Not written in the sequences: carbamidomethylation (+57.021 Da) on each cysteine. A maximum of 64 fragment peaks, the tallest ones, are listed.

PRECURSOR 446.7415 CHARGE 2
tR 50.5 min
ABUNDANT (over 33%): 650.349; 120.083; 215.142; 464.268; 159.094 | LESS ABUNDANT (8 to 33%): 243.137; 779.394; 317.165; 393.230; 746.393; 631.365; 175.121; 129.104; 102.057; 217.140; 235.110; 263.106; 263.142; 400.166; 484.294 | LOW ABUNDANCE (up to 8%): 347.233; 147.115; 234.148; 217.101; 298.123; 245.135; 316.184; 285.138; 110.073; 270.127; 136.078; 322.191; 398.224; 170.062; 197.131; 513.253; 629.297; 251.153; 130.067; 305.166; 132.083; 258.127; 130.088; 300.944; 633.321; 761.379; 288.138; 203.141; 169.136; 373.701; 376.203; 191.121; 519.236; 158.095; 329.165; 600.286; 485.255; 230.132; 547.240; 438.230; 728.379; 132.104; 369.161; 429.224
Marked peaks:
650.35  y5
120.08  imm F
215.14  a2
464.27  y4
159.09  imm W
243.14  b2
779.39  y6
317.17  y5-NH3++
393.23  y3
175.12  y1
102.06  imm E
322.19  y2
305.17  y2-NH3
258.13  int. WA
633.32  y5-NH3
761.38  y6-H2O
376.20  y3-NH3
158.10  y1-NH3
329.17  int. WAA
230.13  int. WA-CO
438.23  prec-NH3++
429.22  b3
What it could be: {"LEWAAFR": 0.45, "IEWAAFR": 0.45}
Leucine and isoleucine cannot be told apart here.
Precursor neutral mass: 891.468 Da

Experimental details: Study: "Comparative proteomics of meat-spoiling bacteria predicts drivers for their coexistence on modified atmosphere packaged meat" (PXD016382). Sample details: material: bacterial cells; medium: meat simulation medium; time: exponential growth phase. Protein cleavage by trypsin. Data were collected with HCD fragmentation on Q Exactive HF-X.